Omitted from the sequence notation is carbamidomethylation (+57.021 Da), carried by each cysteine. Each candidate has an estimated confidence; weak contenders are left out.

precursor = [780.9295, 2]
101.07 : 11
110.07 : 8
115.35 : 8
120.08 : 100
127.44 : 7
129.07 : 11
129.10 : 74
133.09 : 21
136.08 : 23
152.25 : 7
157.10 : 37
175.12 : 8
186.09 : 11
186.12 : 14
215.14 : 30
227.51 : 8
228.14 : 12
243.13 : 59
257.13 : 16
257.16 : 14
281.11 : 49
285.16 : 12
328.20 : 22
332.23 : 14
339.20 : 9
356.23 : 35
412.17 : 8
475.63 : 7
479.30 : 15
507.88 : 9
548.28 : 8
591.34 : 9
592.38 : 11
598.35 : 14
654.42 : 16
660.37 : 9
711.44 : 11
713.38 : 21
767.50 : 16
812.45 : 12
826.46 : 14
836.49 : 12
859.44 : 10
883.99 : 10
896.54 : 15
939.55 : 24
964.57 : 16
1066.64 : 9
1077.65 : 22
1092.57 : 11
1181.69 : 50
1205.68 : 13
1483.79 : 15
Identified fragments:
immonium F: 120.08
b2: 243.13
b11: 1181.69
y2: 281.11
b3: 356.23
a2: 215.14
b6: 654.42
b7: 767.50
b8: 896.54
y10: 1092.57
b10: 1066.64
b11++: 591.34
Possible sequences:
  LELLGKLEGIDVFD (confident, 99%)
Theoretical neutral mass: 1559.8447 Da | Backbone bonds with an ion: 9 of 13 | Protein match: Cytochrome c oxidase subunit 4, mitochondrial (COX4, P04037) | Organism: Saccharomyces cerevisiae | Order not shown by the fragments: L1-E2, G5-K6, G9-I10, F13-D14

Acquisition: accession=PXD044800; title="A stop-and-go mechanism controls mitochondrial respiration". Sample from Saccharomyces cerevisiae. The sample: material: mitochondria. Digestion protease: trypsin. Run on Orbitrap Exploris 480.